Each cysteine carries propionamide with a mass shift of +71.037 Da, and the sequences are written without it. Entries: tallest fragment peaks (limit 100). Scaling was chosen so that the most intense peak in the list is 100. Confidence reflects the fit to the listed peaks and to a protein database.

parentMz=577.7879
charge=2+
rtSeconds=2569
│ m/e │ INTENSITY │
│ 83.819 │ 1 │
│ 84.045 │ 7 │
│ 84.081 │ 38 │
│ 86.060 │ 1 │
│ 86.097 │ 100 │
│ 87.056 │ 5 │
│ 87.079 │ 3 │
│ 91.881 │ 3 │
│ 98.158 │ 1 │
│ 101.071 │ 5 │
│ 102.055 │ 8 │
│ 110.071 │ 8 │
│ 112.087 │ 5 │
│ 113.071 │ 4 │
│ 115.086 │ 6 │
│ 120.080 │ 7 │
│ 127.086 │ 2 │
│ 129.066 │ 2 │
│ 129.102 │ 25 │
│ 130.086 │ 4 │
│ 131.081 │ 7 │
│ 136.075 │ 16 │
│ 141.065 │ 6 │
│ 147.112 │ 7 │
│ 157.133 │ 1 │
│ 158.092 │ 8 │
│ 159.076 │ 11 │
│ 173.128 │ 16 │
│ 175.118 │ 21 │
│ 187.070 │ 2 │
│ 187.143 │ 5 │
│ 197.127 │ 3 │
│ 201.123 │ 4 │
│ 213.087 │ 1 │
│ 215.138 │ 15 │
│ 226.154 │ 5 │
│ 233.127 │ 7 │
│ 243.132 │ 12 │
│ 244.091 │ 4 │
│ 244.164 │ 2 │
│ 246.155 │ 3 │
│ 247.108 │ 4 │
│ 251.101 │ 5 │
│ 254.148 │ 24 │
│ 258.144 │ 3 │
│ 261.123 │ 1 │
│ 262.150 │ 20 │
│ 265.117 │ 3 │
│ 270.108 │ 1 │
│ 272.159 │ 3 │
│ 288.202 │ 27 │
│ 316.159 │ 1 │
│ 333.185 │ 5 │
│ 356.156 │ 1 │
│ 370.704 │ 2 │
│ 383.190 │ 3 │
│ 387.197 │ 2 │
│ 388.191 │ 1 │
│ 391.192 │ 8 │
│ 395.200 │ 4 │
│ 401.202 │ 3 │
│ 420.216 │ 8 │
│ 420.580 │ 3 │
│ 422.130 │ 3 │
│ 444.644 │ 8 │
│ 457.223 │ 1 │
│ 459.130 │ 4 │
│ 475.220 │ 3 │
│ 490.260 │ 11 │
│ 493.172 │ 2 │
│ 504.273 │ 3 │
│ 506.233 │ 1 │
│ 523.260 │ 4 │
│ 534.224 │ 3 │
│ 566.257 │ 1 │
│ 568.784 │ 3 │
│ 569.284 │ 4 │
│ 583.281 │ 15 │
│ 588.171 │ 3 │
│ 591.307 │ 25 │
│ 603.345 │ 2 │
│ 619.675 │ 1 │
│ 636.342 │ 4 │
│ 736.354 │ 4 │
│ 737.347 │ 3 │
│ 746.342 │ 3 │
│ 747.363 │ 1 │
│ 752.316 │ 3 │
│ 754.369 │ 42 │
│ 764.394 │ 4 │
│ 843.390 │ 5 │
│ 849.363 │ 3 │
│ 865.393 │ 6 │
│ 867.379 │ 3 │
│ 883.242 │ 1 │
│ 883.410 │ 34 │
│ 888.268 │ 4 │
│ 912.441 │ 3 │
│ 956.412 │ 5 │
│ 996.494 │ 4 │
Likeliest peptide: GTIEYTVESR
Confidence: near certain
Formula: C49H79N13O19 | Calculated mass: 1153.5615 Da | Precursor mass error: -0.2 ppm | Matched intensity: 60% | Bond coverage: 8 of 9 | Protein match: Oxidation resistance protein 1 (OXR1, Q8N573) | Residues: 97-106 | Order not fixed by the main ion series: G1-T2
Peak labels: 84.045: imm E-H2O, 86.097: imm L/I, 102.055: imm E, 112.087: imm R-NH3, 131.081: a2, 136.075: imm Y, 141.065: b2-H2O, 158.092: y1-NH3, 159.076: b2, 173.128: TV-CO internal, 175.118: y1, 187.143: TI-CO internal, 197.127: TI-H2O internal, 201.123: TV internal, 215.138: TI internal, 243.132: IE internal, 244.164: a3, 247.108: YT-H2O internal, 254.148: b3-H2O, 262.150: y2, 265.117: YT internal, 272.159: b3, 383.190: b4-H2O, 391.192: y3, 401.202: b4, 490.260: y4, 568.784: prec-H2O(2+), 569.284: prec-H2O(2+) M+1, 591.307: y5, 736.354: y6-H2O, 737.347: y6-NH3, 754.369: y6, 865.393: y7-H2O, 883.410: y7, 996.494: y8

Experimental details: Sample from Homo sapiens. Pathological Tau was isolated from post-mortem brain tissue of people with different tauopathies to find disease-specific molecular features. This subset compares progressive supranuclear palsy, corticobasal degeneration and Pick's disease in one brain region (Brodmann area 39). Sample details: material: brain tissue, Brodmann area 39; extract: sarkosyl-insoluble fraction; clinical group: corticobasal degeneration. The digesting enzyme was trypsin. Note that the data were acquired on Q Exactive HF with HCD fragmentation.